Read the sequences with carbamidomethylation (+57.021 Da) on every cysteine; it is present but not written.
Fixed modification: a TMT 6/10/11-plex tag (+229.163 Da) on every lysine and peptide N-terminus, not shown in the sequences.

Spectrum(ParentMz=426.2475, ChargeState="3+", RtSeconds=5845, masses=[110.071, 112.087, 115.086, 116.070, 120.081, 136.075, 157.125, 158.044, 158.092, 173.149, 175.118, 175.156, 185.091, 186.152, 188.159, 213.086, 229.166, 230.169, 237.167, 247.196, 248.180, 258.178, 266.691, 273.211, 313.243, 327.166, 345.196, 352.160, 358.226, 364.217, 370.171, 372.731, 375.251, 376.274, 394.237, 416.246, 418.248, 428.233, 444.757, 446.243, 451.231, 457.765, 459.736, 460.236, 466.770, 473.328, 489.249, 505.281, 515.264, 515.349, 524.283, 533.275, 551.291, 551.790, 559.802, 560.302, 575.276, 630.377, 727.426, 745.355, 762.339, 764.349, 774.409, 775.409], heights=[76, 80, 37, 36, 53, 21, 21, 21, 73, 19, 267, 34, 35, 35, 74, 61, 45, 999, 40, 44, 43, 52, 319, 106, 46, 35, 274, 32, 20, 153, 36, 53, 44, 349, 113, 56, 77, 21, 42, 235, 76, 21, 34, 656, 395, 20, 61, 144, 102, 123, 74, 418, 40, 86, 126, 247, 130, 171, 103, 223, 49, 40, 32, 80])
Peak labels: 376.274 y1 +K; 266.691 y2^2+ +R; 372.731 y4^2+ +PD; 416.246 y5^2+ +S; 466.770 y6^2+ +T; 345.196 b1 +D; 446.243 b2 +T; 533.275 b3 +S; 745.355 b5 +PD; 451.231 b6^2+ +R; 515.349 y2-NH3; 258.178 y2-NH3^2+; 630.377 y3-NH3; 727.426 y4-NH3; 364.217 y4-NH3^2+; 457.765 y6-H2O^2+; 428.233 b2-H2O; 515.264 b3-H2O; 418.248 a2; 505.281 a3; 185.091 internal-SP; 213.086 internal-PD; 112.087 R-NH3 immonium; 230.169 cleaved tag
Candidate sequences:
1. DTSPDRK (almost certain)
Modifications: only the fixed ones | Chemical formula: C48[13C]8H95N13[15N]2O18 | Theoretical neutral mass: 1275.7189 Da | Explained intensity: 60% | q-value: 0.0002 | Observed mass: 1275.721 Da | Residues whose order the peaks leave open: P4-D5

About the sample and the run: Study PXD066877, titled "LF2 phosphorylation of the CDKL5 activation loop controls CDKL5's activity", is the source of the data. Sample organism: Chlamydomonas reinhardtii. Sample details: method: TMT 6-plex, Q Exactive Plus. Cleaved with trypsin. Tandem mass spectra were obtained by HCD.